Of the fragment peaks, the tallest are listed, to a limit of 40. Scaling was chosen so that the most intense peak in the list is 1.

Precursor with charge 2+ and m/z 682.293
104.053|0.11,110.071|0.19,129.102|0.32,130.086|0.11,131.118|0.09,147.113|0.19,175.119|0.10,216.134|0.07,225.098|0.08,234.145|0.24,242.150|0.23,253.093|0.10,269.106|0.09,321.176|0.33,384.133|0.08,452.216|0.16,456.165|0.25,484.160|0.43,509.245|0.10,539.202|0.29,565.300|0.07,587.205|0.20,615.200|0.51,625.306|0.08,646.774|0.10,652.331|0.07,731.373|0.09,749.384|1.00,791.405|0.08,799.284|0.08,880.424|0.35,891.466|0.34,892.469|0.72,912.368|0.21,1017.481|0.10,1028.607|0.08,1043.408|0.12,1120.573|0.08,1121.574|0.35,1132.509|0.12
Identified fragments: y1 +K (147.113), y2 +S (234.145), y3 +S (321.176), y4 +M (452.216), y5 +L (565.300), y6 +S (652.331), y7 +P (749.384), y8 +M (880.424), y9 +H (1017.481), y9^2+ (509.245), y10 +D (1132.509), y11^2+ +C(+57.02) (646.774), b4 (484.160), b5 +M (615.200), b7 +PS (799.284), b8 +L (912.368), b9 +M (1043.408), y1-H2O (129.102), y1-NH3 (130.086), y2-H2O (216.134), y7-H2O (731.373), a4 (456.165), a5 (587.205), int DH-CO (225.098), int DH (253.093), int HM (269.106), int DHM (384.133), Imm-M (104.053), Imm-H (110.071)
First choice: AC(+57.02)DHMPSLMSSK
Probability: 0.99
Close rivals: none found
Formula: C54H90N16O19S3
Explained intensity: 71%
Bond coverage: 11 of 11

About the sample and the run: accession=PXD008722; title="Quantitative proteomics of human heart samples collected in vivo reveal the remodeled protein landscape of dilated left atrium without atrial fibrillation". The sample under study is from Homo sapiens. Sample details: material: right atrium biopsy; clinical group: mitral valve regurgitation; fraction: 11. enzyme=trypsin. Spectra were recorded on Q Exactive using HCD fragmentation.